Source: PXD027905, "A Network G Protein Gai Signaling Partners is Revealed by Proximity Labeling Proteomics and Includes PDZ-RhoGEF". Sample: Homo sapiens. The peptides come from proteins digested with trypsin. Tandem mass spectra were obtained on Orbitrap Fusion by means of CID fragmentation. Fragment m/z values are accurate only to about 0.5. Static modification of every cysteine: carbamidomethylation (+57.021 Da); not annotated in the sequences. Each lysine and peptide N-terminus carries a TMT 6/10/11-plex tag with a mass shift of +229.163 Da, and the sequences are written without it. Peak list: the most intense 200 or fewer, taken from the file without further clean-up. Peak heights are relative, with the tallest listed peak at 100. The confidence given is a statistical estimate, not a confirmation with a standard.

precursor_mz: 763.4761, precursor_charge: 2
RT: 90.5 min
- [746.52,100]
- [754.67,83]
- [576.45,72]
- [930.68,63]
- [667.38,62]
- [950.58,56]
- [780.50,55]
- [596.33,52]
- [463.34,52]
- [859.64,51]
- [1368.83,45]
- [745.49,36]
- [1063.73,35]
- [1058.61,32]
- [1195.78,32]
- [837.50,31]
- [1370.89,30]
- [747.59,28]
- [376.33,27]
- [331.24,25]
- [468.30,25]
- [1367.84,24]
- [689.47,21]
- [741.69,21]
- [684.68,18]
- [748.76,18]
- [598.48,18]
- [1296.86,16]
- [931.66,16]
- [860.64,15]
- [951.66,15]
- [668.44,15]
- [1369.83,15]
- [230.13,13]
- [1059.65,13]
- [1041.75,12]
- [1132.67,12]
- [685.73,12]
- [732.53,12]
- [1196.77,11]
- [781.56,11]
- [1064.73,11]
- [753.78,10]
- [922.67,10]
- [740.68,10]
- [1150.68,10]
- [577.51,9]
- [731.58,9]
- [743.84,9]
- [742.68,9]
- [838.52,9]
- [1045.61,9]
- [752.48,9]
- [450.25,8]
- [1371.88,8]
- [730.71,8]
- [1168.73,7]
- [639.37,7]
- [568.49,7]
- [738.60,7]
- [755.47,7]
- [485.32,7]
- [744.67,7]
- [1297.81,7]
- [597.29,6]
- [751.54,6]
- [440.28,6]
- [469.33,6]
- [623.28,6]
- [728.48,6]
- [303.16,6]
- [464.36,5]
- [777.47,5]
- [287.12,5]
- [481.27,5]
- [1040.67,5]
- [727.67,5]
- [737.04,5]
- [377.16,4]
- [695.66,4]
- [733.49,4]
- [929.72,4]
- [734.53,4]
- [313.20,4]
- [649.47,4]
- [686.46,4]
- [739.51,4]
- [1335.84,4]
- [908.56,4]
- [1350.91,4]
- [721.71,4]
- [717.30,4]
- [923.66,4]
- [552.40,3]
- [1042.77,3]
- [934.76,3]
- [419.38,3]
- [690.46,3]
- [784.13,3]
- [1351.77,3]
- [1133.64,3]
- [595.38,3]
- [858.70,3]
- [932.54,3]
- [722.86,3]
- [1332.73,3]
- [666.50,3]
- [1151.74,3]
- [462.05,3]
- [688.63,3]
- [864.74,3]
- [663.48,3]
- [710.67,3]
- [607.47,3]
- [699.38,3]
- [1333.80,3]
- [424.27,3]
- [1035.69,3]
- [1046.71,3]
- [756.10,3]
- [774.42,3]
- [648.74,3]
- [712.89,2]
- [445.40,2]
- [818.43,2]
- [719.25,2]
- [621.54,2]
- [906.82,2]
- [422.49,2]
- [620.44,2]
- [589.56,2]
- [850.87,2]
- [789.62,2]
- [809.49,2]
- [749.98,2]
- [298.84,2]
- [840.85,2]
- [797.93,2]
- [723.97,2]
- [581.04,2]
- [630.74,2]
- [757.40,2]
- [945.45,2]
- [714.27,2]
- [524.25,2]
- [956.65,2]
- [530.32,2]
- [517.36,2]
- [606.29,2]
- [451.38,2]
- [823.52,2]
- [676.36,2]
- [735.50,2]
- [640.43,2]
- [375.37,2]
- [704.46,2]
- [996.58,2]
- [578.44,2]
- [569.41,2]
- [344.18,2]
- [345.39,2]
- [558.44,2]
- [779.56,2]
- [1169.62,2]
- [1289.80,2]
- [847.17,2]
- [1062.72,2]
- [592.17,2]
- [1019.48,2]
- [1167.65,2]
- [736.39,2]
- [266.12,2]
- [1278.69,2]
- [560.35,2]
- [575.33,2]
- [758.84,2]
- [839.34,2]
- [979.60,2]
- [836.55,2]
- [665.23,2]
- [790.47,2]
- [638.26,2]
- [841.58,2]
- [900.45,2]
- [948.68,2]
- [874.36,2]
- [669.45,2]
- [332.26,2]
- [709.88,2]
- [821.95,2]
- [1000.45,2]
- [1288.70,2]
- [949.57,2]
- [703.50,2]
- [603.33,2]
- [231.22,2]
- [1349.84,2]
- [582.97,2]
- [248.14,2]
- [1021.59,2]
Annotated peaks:
376.33  y1 +K
463.34  y2 +S
576.45  y3 +L
689.47  y4 +I
746.52  y5 +G
859.64  y6 +L
930.68  y7 +A
1058.61  y8 +Q
1195.78  y9 +H
598.48  y9^2+
331.24  b1 +T
468.30  b2 +H
596.33  b3 +Q
667.38  b4 +A
780.50  b5 +L
837.50  b6 +G
950.58  b7 +I
1063.73  b8 +L
1150.68  b9 +S
728.48  y5-H2O
1040.67  y8-H2O
1041.75  y8-NH3
450.25  b2-H2O
649.47  b4-H2O
1045.61  b8-H2O
1132.67  b9-H2O
303.16  a1
440.28  a2
639.37  a4
752.48  a5
754.67  prec-H2O^2+
377.16  y1 13C
451.38  b2-H2O 13C
464.36  y2 13C
469.33  b2 13C
577.51  y3 13C
597.29  b3 13C
668.44  b4 13C
690.46  y4 13C
747.59  y5 13C
781.56  b5 13C
838.52  b6 13C
860.64  y6 13C
931.66  y7 13C
951.66  b7 13C
1042.77  y8-NH3 13C
1059.65  y8 13C
1064.73  b8 13C
1151.74  b9 13C
1196.77  y9 13C
Interpretation: THQALGILSK, 0.99
Modifications: only the fixed ones | Elemental formula: C63[13C]8H122N16[15N]2O18 | Intensity explained: 63% | Bonds covered: 9 of 9 | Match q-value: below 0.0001 | Source protein: Lamina-associated polypeptide 2, isoform alpha (TMPO, P42166) | Species: Homo sapiens | Precursor neutral mass: 1524.938 Da | Order not fixed by the main ion series: none